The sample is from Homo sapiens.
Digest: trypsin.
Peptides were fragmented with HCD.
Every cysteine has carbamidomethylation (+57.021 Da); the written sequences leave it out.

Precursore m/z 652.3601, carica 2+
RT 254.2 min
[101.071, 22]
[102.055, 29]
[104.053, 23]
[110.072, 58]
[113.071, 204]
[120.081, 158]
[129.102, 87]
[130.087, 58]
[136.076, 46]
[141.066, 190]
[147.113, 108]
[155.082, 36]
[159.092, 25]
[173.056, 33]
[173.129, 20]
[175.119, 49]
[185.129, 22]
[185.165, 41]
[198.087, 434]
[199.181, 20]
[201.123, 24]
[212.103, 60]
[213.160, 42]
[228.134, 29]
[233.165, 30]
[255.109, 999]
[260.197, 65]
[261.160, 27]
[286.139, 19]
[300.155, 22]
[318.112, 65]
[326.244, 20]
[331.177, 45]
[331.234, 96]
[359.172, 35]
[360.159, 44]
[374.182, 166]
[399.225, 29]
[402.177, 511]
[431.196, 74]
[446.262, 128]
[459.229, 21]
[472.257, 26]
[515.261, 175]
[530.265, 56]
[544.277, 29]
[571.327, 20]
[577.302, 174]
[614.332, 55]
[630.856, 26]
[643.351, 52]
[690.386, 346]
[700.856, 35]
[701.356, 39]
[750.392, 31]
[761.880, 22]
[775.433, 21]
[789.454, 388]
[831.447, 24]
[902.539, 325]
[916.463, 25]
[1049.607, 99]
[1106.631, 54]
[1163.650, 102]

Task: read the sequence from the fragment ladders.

Precursor: m/z 652.3601; charge: 2+; neutral mass: 1302.706 Da.

Start at 19.018 (water plus a proton) and follow the y series from the C-terminus:
y1 147.113: +128.095 = K
y2 260.197: +113.084 = L/I
y3 331.234: +71.037 = A
y4 446.262: +115.028 = D
y5 577.302: +131.040 = M
y6 690.386: +113.084 = L/I
y7 789.454: +99.068 = V
y8 902.539: +113.085 = L/I
y9 1049.607: +147.068 = F
y10 1106.631: +57.024 = G
y11 1163.650: +57.019 = G
Step from the last y ion to MH+: 140.06 = P with the terminal +43.01

b ladder (N-terminus first), start = proton (1.007):
b1 141.066: +140.059 = P with the terminal +43.01
b2 198.087: +57.021 = G
b3 255.109: +57.022 = G
b4 402.177: +147.068 = F
b5 515.261: +113.084 = L/I
b6 614.332: +99.071 = V

Spectrum assigned to [+43.0058]-PGGFLVIMDALK (calc. 1302.701 Da). Note that the steps do not separate L from I.

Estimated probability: 99%
Interpreted peaks: 255.109 [b3] | 402.177 [b4] | 198.087 [b2] | 789.454 [y7] | 690.386 [y6] | 902.539 [y8] | 113.071 [a1] | 141.066 [b1] | 515.261 [b5] | 577.302 [y5] | 374.182 [a4] | 120.081 [immonium F] | 446.262 [y4] | 147.113 [y1] | 1163.650 [y11] | 1049.607 [y9] | 331.234 [y3] | 129.102 [y1-H2O] | 431.196 [int(IMDA)] | 318.112 [int(MDA)] | 260.197 [y2] | 130.087 [y1-NH3] | 614.332 [b6] | 1106.631 [y10] | 643.351 [p-H2O^2+] | 360.159 [int(IMD)] | 213.160 [int(LV)] | 185.165 [int(LV-CO)] | 233.165 [int(FL-CO)] | 261.160 [int(FL)] | 104.053 [immonium M] | 300.155 [int(DAL)] | 185.129 [int(AL)] | 459.229 [int(VIMD)] | 326.244 [int(LVI)]